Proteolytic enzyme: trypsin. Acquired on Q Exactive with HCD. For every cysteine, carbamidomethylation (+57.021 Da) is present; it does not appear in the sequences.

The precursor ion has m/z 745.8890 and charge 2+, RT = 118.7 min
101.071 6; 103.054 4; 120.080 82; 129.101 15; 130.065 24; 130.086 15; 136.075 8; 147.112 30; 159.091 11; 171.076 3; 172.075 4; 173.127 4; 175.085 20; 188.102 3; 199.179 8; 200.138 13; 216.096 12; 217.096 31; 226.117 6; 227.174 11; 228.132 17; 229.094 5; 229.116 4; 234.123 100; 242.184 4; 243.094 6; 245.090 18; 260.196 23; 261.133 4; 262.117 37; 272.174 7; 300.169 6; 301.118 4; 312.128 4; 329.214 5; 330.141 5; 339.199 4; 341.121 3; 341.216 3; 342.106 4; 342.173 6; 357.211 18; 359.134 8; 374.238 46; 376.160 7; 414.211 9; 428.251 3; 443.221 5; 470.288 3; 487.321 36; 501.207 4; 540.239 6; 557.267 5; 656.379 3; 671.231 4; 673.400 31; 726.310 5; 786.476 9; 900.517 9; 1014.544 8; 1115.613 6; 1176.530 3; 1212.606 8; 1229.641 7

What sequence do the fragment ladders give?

Precursor m/z 745.8890, charge 2+, neutral mass 1489.763 Da.

y series, C-terminal residue first, counted from water plus a proton (19.018):
y1 147.112: +128.094 = K
y2 260.196: +113.084 = L/I
y3 374.238: +114.042 = N
y4 487.321: +113.083 = L/I
y5 673.400: +186.079 = W
y6 786.476: +113.076 = L/I
y7 900.517: +114.041 = N
y9 1115.613: +215.096 = tentatively N + T, or Q + S, order unknown
Step from the final y ion to the whole peptide (MH+): 375.16 = a gap, left open

From the N-terminus, the b series, with one proton (1.007) as its origin:
b2 262.117: +261.110 = tentatively F + N, order unknown
b3 376.160: +114.043 = N

So far the sequence reads <261.110>N<215.096>NLWLNLK, with masses in place of the unread parts. Each L may be isoleucine.

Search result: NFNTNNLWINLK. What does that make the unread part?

261.110 Da is NF, whose residues add up to 261.111.
215.096 Da is TN, whose residues add up to 215.091.
The peptide's calculated mass is 1489.768 Da.

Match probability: 99%
Fragment ions:
- y1, 147.11
- y2, 260.20
- y3, 374.24
- y4, 487.32
- y5, 673.40
- y6, 786.48
- y7, 900.52
- y9, 1115.61
- b2, 262.12
- b3, 376.16
- y1-H2O, 129.10
- y1-NH3, 130.09
- y2-H2O, 242.18
- y3-NH3, 357.21
- y5-NH3, 656.38
- b2-NH3, 245.09
- b3-NH3, 359.13
- a2, 234.12
- int. NT-CO, 188.10
- int. NL-CO, 200.14
- int. NT, 216.10
- int. NL, 228.13
- int. NN, 229.09
- int. LW-CO, 272.17
- int. LW, 300.17
- int. NTN-H2O, 312.13
- int. NTN, 330.14
- int. INL, 341.22
- int. NNL, 342.17
- int. NLW, 414.21
- int. TNNL, 443.22
- immonium F, 120.08
- immonium W, 159.09